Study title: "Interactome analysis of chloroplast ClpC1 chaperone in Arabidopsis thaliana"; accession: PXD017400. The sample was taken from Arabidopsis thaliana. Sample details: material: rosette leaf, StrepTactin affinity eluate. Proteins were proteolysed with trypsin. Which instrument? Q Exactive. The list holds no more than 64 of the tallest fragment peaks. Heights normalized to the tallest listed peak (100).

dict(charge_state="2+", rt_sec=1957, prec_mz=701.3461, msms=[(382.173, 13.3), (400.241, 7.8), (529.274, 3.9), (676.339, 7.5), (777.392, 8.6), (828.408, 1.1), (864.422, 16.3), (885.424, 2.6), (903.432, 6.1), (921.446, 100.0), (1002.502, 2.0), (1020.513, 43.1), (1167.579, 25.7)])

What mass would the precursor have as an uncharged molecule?
(m/z − 1.00728) × 2 = 1400.678 Da.

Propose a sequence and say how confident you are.
SFFVGSTFEGAPR 99%

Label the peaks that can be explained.
y_9 at 921.446; y_10 at 1020.513; y_11 at 1167.579; y_8 at 864.422; b_3 at 382.173; y_7 at 777.392; y_6 at 676.339; y_9-H2O at 903.432; y_5 at 529.274; y_10-H2O at 1002.502